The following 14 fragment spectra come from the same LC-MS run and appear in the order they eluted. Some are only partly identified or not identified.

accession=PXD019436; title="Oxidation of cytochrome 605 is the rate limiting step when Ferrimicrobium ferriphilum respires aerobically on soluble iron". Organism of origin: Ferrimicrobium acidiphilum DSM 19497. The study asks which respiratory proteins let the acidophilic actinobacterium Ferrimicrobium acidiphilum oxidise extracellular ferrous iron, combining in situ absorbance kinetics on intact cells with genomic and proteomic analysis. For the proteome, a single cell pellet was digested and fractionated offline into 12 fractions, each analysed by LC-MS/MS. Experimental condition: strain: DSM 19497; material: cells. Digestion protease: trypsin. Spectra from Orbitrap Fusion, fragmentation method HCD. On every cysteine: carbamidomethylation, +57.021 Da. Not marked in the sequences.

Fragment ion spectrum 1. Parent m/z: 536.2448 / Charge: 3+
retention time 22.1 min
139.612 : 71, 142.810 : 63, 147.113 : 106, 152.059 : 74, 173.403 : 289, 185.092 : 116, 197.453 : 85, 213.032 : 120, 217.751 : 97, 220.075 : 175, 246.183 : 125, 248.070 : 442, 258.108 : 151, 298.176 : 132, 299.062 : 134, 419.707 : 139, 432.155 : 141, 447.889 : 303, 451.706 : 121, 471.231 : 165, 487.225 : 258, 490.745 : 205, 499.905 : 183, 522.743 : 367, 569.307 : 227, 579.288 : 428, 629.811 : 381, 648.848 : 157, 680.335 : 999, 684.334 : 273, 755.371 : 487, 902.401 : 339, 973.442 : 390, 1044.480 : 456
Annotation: 147.113 = y1+ | 220.075 = a2+ | 246.183 = y2+ | 248.070 = b2+ | 419.707 = y8-CH4SO++ | 432.155 = b4-H2O+ | 451.706 = y8++ | 487.225 = y9++ | 490.745 = y10-CH4SO++ | 522.743 = y10++ | 569.307 = y5+ | 579.288 = y11++ | 629.811 = y12++ | 680.335 = y13++ | 684.334 = y6+ | 755.371 = y7+ | 902.401 = y8+ | 973.442 = y9+ | 1044.480 = y10+
Candidate: SCTTLAAM(+15.99)ADGHEVK, probability 99%

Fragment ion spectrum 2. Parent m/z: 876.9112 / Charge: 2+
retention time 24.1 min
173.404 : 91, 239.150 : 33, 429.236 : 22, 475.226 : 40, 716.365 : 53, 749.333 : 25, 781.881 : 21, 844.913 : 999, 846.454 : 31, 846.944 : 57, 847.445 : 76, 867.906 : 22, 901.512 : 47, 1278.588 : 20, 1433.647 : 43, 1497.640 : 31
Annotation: 239.150 = b2-NH3+ | 475.226 = y4+ | 749.333 = y13++ | 844.913 = precursor-CH4SO++ | 867.906 = precursor-H2O++ | 1278.588 = b11+ | 1433.647 = y13-CH4SO+ | 1497.640 = y13+
Candidate: VRPVACFVM(+15.99)SDENGR, probability 60% / anything else, probability 40%

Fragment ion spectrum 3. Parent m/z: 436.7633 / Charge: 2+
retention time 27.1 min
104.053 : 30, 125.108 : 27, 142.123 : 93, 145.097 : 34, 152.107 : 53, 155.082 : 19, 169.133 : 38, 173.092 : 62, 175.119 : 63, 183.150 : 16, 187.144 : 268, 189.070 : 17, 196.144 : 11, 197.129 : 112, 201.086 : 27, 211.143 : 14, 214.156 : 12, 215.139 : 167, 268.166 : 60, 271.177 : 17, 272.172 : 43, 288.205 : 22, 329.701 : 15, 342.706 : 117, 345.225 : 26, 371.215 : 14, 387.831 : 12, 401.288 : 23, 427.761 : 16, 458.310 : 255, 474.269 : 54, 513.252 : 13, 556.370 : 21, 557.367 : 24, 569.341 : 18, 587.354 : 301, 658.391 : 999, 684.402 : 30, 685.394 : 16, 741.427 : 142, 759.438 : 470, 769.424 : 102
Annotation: 145.097 = internal TA-CO | 155.082 = internal TA-H2O | 173.092 = internal TA | 175.119 = y1+ | 187.144 = a2+ | 197.129 = b2-H2O+ | 201.086 = internal AE | 215.139 = b2+ | 268.166 = b3-H2O+ | 271.177 = y2-NH3+ | 288.205 = y2+ | 329.701 = y6++ | 371.215 = y7-H2O++ | 401.288 = y3+ | 427.761 = precursor-H2O++ | 458.310 = y4+ | 569.341 = y5-H2O+ | 587.354 = y5+ | 658.391 = y6+ | 741.427 = y7-H2O+ | 759.438 = y7+
Candidate: LTAEGLIR, probability 99%

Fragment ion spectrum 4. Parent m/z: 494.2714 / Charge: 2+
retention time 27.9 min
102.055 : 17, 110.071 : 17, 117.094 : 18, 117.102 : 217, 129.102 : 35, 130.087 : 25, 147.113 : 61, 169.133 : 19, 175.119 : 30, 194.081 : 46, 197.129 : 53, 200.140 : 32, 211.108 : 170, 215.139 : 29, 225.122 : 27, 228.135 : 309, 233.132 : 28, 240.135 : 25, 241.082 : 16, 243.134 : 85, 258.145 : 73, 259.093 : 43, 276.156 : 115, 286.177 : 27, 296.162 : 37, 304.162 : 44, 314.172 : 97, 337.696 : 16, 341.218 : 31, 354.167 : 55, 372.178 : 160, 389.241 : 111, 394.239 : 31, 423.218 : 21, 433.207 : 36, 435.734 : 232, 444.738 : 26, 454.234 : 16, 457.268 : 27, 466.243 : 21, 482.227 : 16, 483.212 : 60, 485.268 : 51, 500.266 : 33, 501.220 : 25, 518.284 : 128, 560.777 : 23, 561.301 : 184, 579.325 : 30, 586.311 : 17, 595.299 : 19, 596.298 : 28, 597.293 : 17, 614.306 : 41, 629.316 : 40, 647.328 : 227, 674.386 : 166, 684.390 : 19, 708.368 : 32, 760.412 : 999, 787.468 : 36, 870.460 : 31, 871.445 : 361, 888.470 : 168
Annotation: 102.055 = immonium E | 129.102 = y1-H2O+ | 130.087 = y1-NH3+ | 147.113 = y1+ | 200.140 = a2+ | 211.108 = b2-NH3+ | 215.139 = internal LE-CO | 225.122 = internal LE-H2O | 228.135 = b2+ | 241.082 = internal EE-H2O | 243.134 = internal LE | 258.145 = y2-H2O+ | 259.093 = internal EE | 276.156 = y2+ | 341.218 = b3+ | 354.167 = internal LEE-H2O | 372.178 = internal LEE | 389.241 = y3+ | 435.734 = y7-H2O++ | 444.738 = y7++ | 485.268 = precursor-H2O++ | 501.220 = internal EEIE | 518.284 = y4+ | 629.316 = y5-H2O+ | 647.328 = y5+ | 760.412 = y6+ | 870.460 = y7-H2O+ | 871.445 = y7-NH3+ | 888.470 = y7+
Candidate: VQLEEIEK, probability 99%

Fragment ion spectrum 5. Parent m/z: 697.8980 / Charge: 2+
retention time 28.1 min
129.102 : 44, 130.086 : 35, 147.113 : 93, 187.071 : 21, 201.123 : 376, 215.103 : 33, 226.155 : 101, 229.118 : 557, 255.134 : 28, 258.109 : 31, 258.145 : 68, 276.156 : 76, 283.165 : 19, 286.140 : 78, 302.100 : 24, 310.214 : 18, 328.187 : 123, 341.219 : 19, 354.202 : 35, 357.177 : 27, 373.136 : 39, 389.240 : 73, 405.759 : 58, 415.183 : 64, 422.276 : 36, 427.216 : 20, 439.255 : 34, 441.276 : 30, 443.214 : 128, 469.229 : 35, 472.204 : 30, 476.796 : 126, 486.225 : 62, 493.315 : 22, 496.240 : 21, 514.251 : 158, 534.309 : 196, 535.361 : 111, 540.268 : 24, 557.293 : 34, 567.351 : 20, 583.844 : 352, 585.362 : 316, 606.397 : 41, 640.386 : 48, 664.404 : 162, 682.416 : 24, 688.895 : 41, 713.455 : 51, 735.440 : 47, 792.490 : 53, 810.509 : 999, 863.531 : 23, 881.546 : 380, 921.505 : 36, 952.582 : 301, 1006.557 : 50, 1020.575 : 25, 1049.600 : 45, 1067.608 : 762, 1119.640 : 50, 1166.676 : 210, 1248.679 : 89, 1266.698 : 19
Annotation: 129.102 = y1-H2O+ | 130.086 = y1-NH3+ | 147.113 = y1+ | 187.071 = internal DA | 201.123 = a2+ | 215.103 = internal VD | 226.155 = internal PK | 229.118 = b2+ | 258.109 = internal DAA | 258.145 = y2-H2O+ | 276.156 = y2+ | 286.140 = internal VDA | 310.214 = internal PVL | 328.187 = b3+ | 357.177 = internal VDAA | 389.240 = y3+ | 405.759 = y7++ | 422.276 = internal PKPV | 439.255 = internal PVLE | 441.276 = y8++ | 443.214 = b4+ | 476.796 = y9++ | 496.240 = b5-H2O+ | 514.251 = b5+ | 534.309 = y10++ | 535.361 = internal PKPVL | 567.351 = y5-H2O+ | 583.844 = y11++ | 585.362 = y5+ | 640.386 = y12++ | 664.404 = internal PKPVLE | 688.895 = precursor-H2O++ | 713.455 = y6+ | 810.509 = y7+ | 863.531 = y8-H2O+ | 881.546 = y8+ | 952.582 = y9+ | 1006.557 = b10+ | 1049.600 = y10-H2O+ | 1067.608 = y10+ | 1119.640 = b11+ | 1166.676 = y11+ | 1248.679 = b12+
Candidate: DLVDAAPKPVLEK, probability 99%

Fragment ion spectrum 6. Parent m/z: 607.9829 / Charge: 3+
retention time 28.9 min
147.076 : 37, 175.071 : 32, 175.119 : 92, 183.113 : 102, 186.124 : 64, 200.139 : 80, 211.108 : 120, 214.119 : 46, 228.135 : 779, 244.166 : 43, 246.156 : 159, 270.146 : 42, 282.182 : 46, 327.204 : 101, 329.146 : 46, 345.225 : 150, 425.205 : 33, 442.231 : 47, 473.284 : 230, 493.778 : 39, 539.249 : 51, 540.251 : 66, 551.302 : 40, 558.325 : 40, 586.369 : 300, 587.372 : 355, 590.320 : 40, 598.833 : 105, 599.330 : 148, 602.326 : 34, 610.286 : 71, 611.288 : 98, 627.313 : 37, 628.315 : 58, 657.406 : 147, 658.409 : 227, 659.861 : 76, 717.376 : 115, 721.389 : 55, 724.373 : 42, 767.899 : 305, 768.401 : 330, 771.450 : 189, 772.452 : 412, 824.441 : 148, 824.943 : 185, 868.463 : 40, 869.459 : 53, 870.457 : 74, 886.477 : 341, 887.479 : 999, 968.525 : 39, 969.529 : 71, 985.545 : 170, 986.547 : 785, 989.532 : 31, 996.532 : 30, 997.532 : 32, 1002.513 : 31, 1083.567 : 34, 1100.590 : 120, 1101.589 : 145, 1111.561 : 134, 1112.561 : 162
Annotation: 147.076 = a2+ | 175.071 = b2+ | 214.119 = y4-H2O++ | 244.166 = y2+ | 270.146 = b3-H2O+ | 558.325 = y5+ | 659.861 = y11++ | 717.376 = y12++ | 721.389 = y6+ | 767.899 = y13++ | 768.401 = y13++ 13C | 824.441 = y14++ | 824.943 = y14++ 13C
Candidate: SSLTDDRVNLYLSNPK, probability 90%
Likely interfering peptide: LNVDNALQVAR, 2+, precursor 606.84. Ions: 175.119 = y1+ | 228.135 = b2+ | 246.156 = y2+ | 327.204 = b3+ | 345.225 = y3+ | 442.231 = b4+ | 473.284 = y4+ | 586.369 = y5+ | 627.313 = b6+ | 657.406 = y6+ | 771.450 = y7+ | 886.477 = y8+ | 985.545 = y9+

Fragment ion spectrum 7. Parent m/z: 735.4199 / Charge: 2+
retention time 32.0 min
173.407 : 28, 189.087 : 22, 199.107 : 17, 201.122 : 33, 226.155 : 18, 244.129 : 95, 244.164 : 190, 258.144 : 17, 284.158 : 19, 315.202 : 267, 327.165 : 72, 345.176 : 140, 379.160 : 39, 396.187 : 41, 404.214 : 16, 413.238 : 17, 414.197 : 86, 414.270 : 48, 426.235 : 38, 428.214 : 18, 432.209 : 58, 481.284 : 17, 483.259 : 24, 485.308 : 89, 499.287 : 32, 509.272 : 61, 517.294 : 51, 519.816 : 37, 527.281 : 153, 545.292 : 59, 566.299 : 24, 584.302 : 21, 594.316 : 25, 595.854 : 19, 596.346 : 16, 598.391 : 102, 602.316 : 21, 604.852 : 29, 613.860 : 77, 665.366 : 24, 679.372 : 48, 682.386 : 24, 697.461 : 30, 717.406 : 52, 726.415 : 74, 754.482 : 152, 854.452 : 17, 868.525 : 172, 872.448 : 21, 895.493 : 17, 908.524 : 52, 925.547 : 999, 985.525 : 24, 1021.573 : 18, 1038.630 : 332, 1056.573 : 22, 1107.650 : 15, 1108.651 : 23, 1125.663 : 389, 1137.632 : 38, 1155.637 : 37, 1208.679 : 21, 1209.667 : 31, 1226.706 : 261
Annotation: 189.087 = internal TS | 201.122 = internal VT | 226.155 = y2-H2O+ | 244.129 = b3+ | 244.164 = y2+ | 258.144 = internal GVT | 315.202 = y3+ | 327.165 = b4-H2O+ | 345.176 = b4+ | 404.214 = a5+ | 414.197 = b5-H2O+ | 414.270 = y4+ | 432.209 = b5+ | 485.308 = y5+ | 517.294 = a6+ | 519.816 = y11++ | 527.281 = b6-H2O+ | 545.292 = b6+ | 584.302 = b7-H2O+ | 598.391 = y6+ | 602.316 = b7+ | 604.852 = y13-H2O++ | 613.860 = y13++ | 697.461 = y7+ | 726.415 = precursor-H2O++ | 754.482 = y8+ | 868.525 = y9+ | 872.448 = b10+ | 908.524 = y10-NH3+ | 925.547 = y10+ | 985.525 = b11+ | 1038.630 = y11+ | 1056.573 = b12+ | 1107.650 = y12-H2O+ | 1125.663 = y12+ | 1137.632 = b13-H2O+ | 1155.637 = b13+ | 1226.706 = y13+
Candidate: SGVTSLGNGVLAVAPK, probability 99%

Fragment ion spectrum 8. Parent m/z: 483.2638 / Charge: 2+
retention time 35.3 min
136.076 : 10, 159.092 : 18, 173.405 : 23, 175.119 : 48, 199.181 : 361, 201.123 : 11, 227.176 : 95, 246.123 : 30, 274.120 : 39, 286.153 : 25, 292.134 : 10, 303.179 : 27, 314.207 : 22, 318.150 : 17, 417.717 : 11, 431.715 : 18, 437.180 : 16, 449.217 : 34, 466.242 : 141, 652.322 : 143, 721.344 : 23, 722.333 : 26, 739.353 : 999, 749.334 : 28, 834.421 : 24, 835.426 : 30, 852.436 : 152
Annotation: 136.076 = immonium Y | 159.092 = immonium W | 175.119 = y1+ | 199.181 = a2+ | 201.123 = internal LS | 227.176 = b2+ | 246.123 = internal SW-CO | 274.120 = internal SW | 286.153 = y2-NH3+ | 303.179 = y2+ | 314.207 = b3+ | 318.150 = y4-NH3++ | 417.717 = y6-H2O++ | 437.180 = internal SWY | 449.217 = y3-NH3+ | 466.242 = y3+ | 652.322 = y4+ | 721.344 = y5-H2O+ | 722.333 = y5-NH3+ | 739.353 = y5+ | 834.421 = y6-H2O+ | 852.436 = y6+
Candidate: LLSWYQR, probability 99%

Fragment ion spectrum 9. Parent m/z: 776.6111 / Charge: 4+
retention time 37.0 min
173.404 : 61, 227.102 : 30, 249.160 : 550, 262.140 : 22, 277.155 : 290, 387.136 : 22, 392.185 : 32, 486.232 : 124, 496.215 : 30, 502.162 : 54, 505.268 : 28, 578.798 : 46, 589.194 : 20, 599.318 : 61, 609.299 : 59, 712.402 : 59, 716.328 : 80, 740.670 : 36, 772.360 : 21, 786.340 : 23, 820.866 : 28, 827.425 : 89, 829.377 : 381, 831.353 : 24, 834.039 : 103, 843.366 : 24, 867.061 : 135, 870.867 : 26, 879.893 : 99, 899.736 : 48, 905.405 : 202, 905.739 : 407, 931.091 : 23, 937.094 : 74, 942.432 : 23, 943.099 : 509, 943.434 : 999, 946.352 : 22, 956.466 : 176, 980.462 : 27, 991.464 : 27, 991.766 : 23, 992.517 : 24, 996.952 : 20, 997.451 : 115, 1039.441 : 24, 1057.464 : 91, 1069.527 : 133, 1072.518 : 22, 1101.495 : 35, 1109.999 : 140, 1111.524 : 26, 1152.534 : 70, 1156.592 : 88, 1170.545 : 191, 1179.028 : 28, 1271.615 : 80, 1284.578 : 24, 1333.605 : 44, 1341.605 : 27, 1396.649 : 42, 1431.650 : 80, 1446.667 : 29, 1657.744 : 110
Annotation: 227.102 = internal PE | 249.160 = a2+ | 262.140 = y2+ | 277.155 = b2+ | 387.136 = internal PEC | 392.185 = internal YLD | 486.232 = y4+ | 502.162 = internal PECD | 505.268 = b4+ | 578.798 = y10++ | 589.194 = internal PECDS | 599.318 = y5+ | 712.402 = y6+ | 716.328 = y12++ | 820.866 = y14-NH3++ | 827.425 = y7+ | 829.377 = y14++ | 834.039 = y22+++ | 867.061 = y23+++ | 879.893 = y15++ | 905.405 = y24+++ | 905.739 = y24+++ 13C | 943.099 = y25+++ | 943.434 = y25+++ 13C | 956.466 = y8+ | 996.952 = y17++ | 997.451 = y26+++ | 1101.495 = y19-NH3++ | 1109.999 = y19++ | 1156.592 = y10+ | 1271.615 = y11+ | 1431.650 = y12+ | 1657.744 = y14+
Candidate: LYLDVGSHPEYATPECDSLEDLISHDK, probability 99%

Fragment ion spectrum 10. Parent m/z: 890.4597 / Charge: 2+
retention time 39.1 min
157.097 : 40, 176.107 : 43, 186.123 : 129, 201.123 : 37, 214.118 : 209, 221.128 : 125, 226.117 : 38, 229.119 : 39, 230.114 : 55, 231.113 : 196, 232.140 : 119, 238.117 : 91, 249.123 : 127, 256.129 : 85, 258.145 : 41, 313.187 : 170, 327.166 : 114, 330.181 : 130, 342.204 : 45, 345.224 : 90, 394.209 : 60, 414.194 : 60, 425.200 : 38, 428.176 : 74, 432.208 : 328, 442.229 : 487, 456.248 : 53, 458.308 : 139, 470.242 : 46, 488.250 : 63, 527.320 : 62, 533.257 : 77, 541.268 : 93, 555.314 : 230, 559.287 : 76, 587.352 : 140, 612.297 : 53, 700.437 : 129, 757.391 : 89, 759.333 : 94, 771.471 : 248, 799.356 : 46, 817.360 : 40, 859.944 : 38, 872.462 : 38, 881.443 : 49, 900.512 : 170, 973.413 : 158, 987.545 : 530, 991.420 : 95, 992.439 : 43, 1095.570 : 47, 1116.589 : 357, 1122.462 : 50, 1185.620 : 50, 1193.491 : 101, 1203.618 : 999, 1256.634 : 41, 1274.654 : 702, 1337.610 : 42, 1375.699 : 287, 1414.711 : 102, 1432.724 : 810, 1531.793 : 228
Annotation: 157.097 = internal VG | 201.123 = internal TV | 221.128 = a2+ | 230.114 = internal GTA | 231.113 = b2-H2O+ | 232.140 = y2+ | 249.123 = b2+ | 258.145 = internal TVG | 330.181 = b3-H2O+ | 345.224 = y3+ | 458.308 = y4+ | 488.250 = b5-H2O+ | 559.287 = b6-H2O+ | 587.352 = y5+ | 700.437 = y6+ | 757.391 = y15-H2O++ | 771.471 = y7+ | 900.512 = y8+ | 987.545 = y9+ | 1116.589 = y10+ | 1203.618 = y11+ | 1256.634 = y12-H2O+ | 1274.654 = y12+ | 1375.699 = y13+ | 1414.711 = y14-H2O+ | 1432.724 = y14+ | 1531.793 = y15+
Candidate: FTVGTASESEALELLGR, probability 99%

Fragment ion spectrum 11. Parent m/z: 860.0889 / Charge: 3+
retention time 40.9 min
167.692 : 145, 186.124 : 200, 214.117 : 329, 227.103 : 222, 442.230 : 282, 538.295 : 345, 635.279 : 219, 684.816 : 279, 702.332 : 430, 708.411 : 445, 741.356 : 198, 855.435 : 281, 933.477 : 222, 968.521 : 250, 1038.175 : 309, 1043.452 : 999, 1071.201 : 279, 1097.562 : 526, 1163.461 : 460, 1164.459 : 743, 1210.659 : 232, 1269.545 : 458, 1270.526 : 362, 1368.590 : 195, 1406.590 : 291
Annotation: 227.103 = internal EP | 538.295 = y4+ | 635.279 = b11++ | 684.816 = b12++ | 702.332 = b6+ | 708.411 = y6+ | 741.356 = b13++ | 855.435 = y7+ | 968.521 = y8+ | 1043.452 = b9+ | 1097.562 = y9+ | 1210.659 = y10+ | 1269.545 = b11+ | 1368.590 = b12+
Candidate: RIDAMDPDEPEVLELM(+15.99)GLSLYR, probability 90%

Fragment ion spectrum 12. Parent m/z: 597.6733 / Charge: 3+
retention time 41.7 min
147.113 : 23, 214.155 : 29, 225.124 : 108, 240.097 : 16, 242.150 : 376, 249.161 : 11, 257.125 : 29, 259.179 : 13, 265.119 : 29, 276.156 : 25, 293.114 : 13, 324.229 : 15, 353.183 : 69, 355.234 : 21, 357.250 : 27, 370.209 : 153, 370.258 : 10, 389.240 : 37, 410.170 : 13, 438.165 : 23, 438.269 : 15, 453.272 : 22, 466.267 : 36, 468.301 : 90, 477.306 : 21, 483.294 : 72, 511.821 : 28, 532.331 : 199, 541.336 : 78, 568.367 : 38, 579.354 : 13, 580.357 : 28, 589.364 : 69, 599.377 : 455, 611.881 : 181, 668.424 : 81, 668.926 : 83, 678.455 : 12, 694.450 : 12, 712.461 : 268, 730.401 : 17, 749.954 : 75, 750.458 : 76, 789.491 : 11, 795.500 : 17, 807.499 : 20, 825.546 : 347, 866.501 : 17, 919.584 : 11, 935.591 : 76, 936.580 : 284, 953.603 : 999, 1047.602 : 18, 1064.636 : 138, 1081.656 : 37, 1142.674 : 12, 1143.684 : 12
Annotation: 147.113 = y1+ | 265.119 = a2+ | 293.114 = b2+ | 357.250 = y3+ | 438.165 = b3-H2O+ | 511.821 = y9++ | 568.367 = y10++ | 611.881 = y11++ | 668.424 = y12++ | 668.926 = y12++ 13C | 749.954 = y13++ | 750.458 = y13++ 13C | 795.500 = y7+
Candidate: EYYLSLARPLVEPLK, probability 90%

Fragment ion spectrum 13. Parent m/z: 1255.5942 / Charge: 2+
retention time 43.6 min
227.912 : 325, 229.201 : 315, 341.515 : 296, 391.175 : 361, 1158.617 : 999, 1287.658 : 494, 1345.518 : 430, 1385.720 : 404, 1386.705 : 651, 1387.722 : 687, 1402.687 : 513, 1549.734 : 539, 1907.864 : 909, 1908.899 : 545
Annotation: 391.175 = internal WGF | 1158.617 = y12+ | 1287.658 = y13+ | 1402.687 = y14+ | 1907.864 = y19+
Candidate: IWGFVGDGEFDEPETSGALSLAGR, probability 60% / anything else, probability 40%

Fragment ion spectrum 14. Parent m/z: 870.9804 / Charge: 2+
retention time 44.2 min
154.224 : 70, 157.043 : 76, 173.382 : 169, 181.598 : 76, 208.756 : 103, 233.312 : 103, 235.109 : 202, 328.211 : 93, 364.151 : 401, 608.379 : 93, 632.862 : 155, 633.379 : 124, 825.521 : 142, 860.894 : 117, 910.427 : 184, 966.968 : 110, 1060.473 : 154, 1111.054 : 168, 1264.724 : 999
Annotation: 235.109 = b2+ | 364.151 = b3+ | 632.862 = y12++ | 825.521 = y7+ | 1264.724 = y12+
Candidate: AYEIPDGAVVLLDPLR, probability 90%